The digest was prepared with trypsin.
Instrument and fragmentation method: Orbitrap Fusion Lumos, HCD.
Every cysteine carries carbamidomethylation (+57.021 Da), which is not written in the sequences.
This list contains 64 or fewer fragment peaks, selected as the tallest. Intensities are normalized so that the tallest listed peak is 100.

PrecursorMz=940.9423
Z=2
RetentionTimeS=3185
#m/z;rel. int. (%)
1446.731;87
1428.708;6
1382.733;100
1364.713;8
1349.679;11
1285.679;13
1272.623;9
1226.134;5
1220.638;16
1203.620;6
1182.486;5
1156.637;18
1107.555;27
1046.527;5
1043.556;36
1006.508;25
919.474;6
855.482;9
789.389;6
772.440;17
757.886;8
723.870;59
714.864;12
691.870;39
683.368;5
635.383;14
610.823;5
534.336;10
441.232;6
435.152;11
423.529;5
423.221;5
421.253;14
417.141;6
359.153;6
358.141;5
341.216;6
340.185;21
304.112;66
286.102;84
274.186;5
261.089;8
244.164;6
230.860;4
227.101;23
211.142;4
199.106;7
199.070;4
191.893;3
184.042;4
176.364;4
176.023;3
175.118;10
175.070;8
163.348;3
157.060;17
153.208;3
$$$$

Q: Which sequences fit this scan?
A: SSEMPELTSM(+15.99)HTLFVR (0.99)

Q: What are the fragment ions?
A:
ion	m/z
y1	175.118
y2	274.186
y3	421.253
y4	534.336
y5	635.383
y6	772.440
y7	919.474
y8	1006.508
y9	1107.555
y10	1220.638
y10²⁺	610.823
y11	1349.679
y12	1446.731
y12²⁺	723.870
y13²⁺	789.389
b2	175.070
b3	304.112
b4	435.152
y7-CH4SO	855.482
y9-CH4SO	1043.556
y10-CH4SO	1156.637
y10-NH3	1203.620
y11-CH4SO	1285.679
y12-CH4SO	1382.733
y12-H2O	1428.708
y12-CH4SO²⁺	691.870
y12-H2O²⁺	714.864
b2-H2O	157.060
b3-H2O	286.102
b4-H2O	417.141
int PE-CO	199.106
int PE	227.101
int EM	261.089
int PEL	340.185
int EMP	358.141
int PELT	441.232

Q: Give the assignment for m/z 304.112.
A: For m/z 304.112, the assignment is b3: the first 3 residues (SSE), charge 1+.

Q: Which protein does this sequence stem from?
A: Myeloperoxidase (Mpo, P11247), residues 380 to 395.

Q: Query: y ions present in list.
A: y1, y2, y3, y4, y5, y6, y7, y8, y9, y10, y11, y12 and y13.